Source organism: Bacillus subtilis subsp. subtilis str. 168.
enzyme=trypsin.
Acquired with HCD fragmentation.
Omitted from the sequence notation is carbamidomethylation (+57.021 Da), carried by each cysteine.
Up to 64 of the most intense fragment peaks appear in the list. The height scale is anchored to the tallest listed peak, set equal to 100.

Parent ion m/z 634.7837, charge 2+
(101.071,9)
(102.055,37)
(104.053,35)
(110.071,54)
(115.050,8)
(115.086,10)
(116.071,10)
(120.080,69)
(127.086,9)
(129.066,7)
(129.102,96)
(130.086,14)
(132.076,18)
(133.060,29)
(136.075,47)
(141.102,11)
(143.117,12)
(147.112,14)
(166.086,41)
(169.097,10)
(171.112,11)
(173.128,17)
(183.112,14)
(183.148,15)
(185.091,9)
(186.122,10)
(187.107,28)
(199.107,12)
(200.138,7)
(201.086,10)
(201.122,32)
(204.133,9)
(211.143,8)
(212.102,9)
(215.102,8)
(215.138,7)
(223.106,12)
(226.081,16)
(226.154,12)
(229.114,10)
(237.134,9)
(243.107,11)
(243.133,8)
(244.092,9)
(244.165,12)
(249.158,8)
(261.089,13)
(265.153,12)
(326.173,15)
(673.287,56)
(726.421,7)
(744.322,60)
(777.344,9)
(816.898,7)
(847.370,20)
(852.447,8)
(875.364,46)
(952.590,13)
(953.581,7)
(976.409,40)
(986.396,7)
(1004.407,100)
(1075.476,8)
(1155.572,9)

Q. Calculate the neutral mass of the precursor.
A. Evaluating 2 × (m/z − 1.00728) gives 1267.553 Da.

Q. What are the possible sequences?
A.
1. ERTGNDAMEVF | 99%

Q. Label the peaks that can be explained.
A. 102.055 a1, 104.053 imm. M, 120.080 imm. F, 166.086 y1, 265.153 y2, 673.287 b6, 744.322 b7, 847.370 a8, 875.364 b8, 976.409 a9, 986.396 b9-H2O, 1004.407 b9